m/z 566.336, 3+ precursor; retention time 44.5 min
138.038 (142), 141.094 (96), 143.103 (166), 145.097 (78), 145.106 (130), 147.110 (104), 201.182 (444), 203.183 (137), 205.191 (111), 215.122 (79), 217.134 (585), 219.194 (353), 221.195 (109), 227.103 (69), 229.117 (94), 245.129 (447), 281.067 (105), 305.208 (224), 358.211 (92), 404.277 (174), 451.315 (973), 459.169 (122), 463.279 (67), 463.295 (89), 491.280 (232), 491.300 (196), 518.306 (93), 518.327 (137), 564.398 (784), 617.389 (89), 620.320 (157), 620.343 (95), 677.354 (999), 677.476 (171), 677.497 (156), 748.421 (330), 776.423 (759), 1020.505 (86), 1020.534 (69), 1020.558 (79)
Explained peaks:
y1: 451.32
y2: 564.40
y3: 677.48
b1: 491.30
b2: 620.34
b3: 677.35
b4: 776.42
b6: 1020.53
y4-NH3^2+: 404.28
a1: 463.30
a4: 748.42
internal-PF-CO: 217.13
internal-PF: 245.13
internal-PFI: 358.21
intact tag: 305.21
Peptide call: [iTRAQ8plex]-WEGVPFILK[iTRAQ8plex] (prob. 95%)
Explained intensity: 64%
Order taken from the database: P5-F6

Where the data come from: Origin (species): Arachis hypogaea. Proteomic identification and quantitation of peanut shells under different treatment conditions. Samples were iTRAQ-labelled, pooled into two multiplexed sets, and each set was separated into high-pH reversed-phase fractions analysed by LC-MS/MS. Experimental condition: run type: fraction series; material: shell; extract: high-pH reversed-phase peptide fraction; itraq channels: mixed treatment conditions. Cleaved with trypsin. The instrument used was TripleTOF 5600.